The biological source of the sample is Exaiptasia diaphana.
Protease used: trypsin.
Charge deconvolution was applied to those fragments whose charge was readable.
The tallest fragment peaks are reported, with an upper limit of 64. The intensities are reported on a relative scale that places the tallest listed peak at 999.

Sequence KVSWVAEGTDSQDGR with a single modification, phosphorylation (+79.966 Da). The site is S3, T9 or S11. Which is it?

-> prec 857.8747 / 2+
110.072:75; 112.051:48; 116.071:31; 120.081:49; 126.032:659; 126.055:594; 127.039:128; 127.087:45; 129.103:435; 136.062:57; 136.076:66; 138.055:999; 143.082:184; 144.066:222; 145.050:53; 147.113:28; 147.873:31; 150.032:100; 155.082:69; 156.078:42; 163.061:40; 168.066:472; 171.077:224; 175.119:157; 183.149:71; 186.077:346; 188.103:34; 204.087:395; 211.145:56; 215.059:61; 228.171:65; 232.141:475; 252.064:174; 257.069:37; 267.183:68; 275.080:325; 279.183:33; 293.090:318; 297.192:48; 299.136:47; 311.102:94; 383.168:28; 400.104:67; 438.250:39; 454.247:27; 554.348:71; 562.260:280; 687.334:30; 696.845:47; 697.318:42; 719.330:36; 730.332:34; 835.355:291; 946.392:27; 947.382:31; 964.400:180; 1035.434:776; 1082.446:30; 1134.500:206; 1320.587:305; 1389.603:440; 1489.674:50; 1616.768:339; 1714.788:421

On the basis of y8 at 835.355, y10 at 1035.434 and y12 at 1320.587, the site that fits is S3, not T9. The evidence from y8 at 835.355, y10 at 1035.434 and y12 at 1320.587 fits S3 and not S11. It sits on S3: KVS[+79.9663]WVAEGTDSQDGR.

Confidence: 99%
Annotation: {"y1": 175.12, "y2": 232.14, "y5": 562.26, "y8": 835.36, "y9": 964.40, "y10": 1035.43, "y11": 1134.50, "y12": 1320.59, "b2": 228.17, "y9-18": 946.39, "y13-98": 1389.60, "b2-17": 211.15, "b3-98": 297.19}